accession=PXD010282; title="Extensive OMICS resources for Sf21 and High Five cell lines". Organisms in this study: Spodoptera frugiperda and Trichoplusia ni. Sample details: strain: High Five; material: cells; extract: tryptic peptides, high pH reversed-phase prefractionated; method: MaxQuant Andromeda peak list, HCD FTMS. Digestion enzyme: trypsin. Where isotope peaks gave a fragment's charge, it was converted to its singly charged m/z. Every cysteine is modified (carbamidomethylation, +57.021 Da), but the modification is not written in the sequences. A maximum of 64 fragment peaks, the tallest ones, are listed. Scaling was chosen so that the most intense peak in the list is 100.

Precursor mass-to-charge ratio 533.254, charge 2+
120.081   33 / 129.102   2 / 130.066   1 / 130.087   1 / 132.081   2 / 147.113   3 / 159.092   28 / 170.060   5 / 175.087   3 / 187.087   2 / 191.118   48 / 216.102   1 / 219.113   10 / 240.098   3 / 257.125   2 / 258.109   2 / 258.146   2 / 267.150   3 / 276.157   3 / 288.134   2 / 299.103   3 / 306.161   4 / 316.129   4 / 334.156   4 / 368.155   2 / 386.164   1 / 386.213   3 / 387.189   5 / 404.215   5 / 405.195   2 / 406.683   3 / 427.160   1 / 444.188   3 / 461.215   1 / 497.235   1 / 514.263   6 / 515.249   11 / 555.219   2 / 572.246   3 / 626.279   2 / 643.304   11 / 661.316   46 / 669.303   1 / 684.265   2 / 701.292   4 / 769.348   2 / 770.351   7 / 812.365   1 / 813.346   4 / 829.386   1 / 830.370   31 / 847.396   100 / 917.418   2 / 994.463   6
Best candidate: AFWEQQEK - 0.99
Modified residues: none; Monoisotopic mass: 1064.4927 Da; From protein: Eukaryotic translation initiation factor 3 subunit A (LOC113502878, A0A7E5WI27); Residues: 727-734; Order not shown by the fragments: E4-Q5
Fragment annotation: 120.081 -> Imm-F | 129.102 -> y1-H2O+ | 130.087 -> y1-NH3+ | 147.113 -> y1+ | 159.092 -> Imm-W | 191.118 -> a2+ | 219.113 -> b2+ | 240.098 -> int(EQ-H2O) | 257.125 -> int(QQ) | 258.109 -> int(EQ) | 258.146 -> y2-H2O+ | 276.157 -> y2+ | 288.134 -> int(WE-CO) | 306.161 -> int(FW-CO) | 316.129 -> int(WE) | 334.156 -> int(FW) | 404.215 -> y3+ | 405.195 -> b3+ | 444.188 -> int(WEQ) | 514.263 -> y4-H2O+ | 515.249 -> y4-NH3+ | 572.246 -> int(WEQQ) | 643.304 -> y5-H2O+ | 661.316 -> y5+ | 829.386 -> y6-H2O+ | 830.370 -> y6-NH3+ | 847.396 -> y6+ | 994.463 -> y7+